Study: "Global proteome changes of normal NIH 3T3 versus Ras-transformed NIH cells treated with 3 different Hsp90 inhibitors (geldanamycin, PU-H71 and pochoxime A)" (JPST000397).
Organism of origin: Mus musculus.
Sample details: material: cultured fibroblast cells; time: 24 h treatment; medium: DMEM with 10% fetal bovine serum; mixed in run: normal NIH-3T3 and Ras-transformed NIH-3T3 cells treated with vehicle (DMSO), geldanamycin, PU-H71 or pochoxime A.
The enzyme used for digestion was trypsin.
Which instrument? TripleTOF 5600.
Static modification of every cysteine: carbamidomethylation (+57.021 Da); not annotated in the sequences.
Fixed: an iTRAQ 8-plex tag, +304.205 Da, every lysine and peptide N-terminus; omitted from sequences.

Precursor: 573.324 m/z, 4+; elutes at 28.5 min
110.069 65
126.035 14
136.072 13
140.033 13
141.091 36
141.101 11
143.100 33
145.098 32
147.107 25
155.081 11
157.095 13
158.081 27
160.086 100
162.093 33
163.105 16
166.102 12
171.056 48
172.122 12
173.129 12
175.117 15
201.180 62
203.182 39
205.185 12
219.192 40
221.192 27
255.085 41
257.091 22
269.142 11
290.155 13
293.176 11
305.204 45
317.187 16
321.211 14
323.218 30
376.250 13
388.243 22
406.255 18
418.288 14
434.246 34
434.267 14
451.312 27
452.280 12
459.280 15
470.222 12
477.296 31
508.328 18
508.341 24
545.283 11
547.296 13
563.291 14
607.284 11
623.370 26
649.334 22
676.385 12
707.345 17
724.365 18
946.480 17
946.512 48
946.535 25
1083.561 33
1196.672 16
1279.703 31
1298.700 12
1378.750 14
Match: TAPGSLDHITVVTADGK
Probability: 99%
Other possibilities: nothing close
Monoisotopic mass: 2289.2790 Da
Intensity explained: 25%
Bond coverage: 8 of 16
Source protein: Ribosome-recycling factor, mitochondrial (Mrrf, Q9D6S7)
Protein positions: 111-127
Protein's organism: Mus musculus
Fragment assignments: 110.069 immonium H; 406.255 b1; 451.312 y1; 459.280 b2-H2O; 470.222 int. PGSLD; 477.296 b2; 508.341 y2; 607.284 int. PGSLDH; 623.370 y3; 676.385 y4-H2O; 946.512 b7; 1083.561 b8; 1196.672 b9; 1279.703 b10-H2O; 1378.750 b11-H2O